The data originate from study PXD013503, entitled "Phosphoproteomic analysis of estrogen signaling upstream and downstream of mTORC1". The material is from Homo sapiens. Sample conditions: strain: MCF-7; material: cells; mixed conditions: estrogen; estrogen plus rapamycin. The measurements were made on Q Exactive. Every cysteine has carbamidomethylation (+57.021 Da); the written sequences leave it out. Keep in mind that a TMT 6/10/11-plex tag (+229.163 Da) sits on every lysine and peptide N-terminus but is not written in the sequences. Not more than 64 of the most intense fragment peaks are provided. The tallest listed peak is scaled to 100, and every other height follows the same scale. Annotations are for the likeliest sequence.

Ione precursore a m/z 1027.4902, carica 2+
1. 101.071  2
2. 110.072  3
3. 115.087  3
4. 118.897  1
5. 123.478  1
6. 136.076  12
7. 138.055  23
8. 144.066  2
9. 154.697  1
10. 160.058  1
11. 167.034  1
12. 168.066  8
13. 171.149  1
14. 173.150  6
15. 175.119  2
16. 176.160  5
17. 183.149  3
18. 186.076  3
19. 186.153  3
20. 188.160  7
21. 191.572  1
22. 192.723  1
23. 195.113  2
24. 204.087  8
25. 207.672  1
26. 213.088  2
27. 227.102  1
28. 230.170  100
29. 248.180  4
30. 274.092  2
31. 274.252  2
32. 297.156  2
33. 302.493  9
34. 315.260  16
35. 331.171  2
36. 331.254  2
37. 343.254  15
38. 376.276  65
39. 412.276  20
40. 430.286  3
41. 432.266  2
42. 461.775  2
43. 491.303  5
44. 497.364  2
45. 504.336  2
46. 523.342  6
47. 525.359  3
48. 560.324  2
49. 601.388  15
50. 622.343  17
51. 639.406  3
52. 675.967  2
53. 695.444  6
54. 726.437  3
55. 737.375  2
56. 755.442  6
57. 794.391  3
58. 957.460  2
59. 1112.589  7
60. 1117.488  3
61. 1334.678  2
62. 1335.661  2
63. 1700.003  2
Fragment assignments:
y1 +K	376.276
y2 +D	491.303
y3 +M	622.343
y5 +GD	794.391
y6 +Y	957.460
y7 +C	1117.488
b1 +I	343.254
b4 +S[+79.9663]LN	737.375
b2-H3PO4	412.276
b3-H3PO4	525.359
b4-H3PO4	639.406
b5-H3PO4	726.437
a1	315.260
immonium Y	136.076
cleaved tag	230.170
Leading candidate: IS[+79.9663]LNSLCYGDMDK 0.75; ISLNS[+79.9663]LCYGDMDK 0.25
These differ only in where the modification sits.
Protein match: Copine-3 (CPNE3, O75131); Position in protein: 196-208; Taxon: Homo sapiens; Neutral mass: 2052.966 Da